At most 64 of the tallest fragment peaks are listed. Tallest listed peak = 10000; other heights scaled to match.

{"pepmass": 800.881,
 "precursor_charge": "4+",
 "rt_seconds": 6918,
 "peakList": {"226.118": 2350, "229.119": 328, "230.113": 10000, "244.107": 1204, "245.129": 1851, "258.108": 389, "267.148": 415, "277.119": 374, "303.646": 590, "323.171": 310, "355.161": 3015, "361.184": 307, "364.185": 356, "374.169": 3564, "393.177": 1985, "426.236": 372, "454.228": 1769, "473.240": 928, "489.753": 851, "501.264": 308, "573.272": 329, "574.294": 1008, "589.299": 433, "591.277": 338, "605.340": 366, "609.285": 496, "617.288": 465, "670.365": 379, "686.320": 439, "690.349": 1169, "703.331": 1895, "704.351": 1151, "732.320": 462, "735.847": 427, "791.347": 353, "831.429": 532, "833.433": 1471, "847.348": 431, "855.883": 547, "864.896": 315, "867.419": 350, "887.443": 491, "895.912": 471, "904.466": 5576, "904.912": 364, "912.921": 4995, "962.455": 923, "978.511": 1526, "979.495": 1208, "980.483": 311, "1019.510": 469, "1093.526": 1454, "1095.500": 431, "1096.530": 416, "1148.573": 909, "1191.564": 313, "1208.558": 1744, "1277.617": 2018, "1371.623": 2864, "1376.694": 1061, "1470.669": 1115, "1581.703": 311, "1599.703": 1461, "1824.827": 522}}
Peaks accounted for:
226.118 → int. PQ
229.119 → int. EV
230.113 → int. QE-28
244.107 → int. WG
245.129 → int. PF
258.108 → int. QE
277.119 → int. FE
355.161 → int. PQE
361.184 → y3
374.169 → int. PFE
454.228 → int. EVPQ
473.240 → int. PFEV
489.753 → y8(2+)
501.264 → b9(2+)
574.294 → y5
617.288 → int. PQEVY
670.365 → b6
686.320 → y11(2+)
703.331 → y6
732.320 → int. PQEVYD
735.847 → y12(2+)
791.347 → y13-18(2+)
831.429 → y7
833.433 → b7
855.883 → y14-17(2+)
887.443 → b8-17
904.466 → b8
912.921 → y15(2+)
962.455 → y16(2+)
978.511 → y8
1093.526 → y9
1148.573 → b10
1208.558 → y10
1277.617 → b11
1371.623 → y11
1376.694 → b12
1470.669 → y12
1581.703 → y13-18
1599.703 → y13
1824.827 → y15
Sequences that fit: {"KALNWGYAPFEVPQEVYDDFKENVADR": "90%"}
Modified residues: none
Chemical formula: C147H210N36O45
Explained intensity: 82%

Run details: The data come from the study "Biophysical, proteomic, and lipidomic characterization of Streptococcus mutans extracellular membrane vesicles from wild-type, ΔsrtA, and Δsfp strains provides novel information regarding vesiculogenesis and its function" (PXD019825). Sampled organism(s): Streptococcus mutans serotype C. Recorded for this sample: material: cytoplasmic membrane; medium: Terleckyj defined medium; genotype: srtA deletion. Peptides were produced with trypsin as the protease. Instrument for these spectra: Q Exactive HF.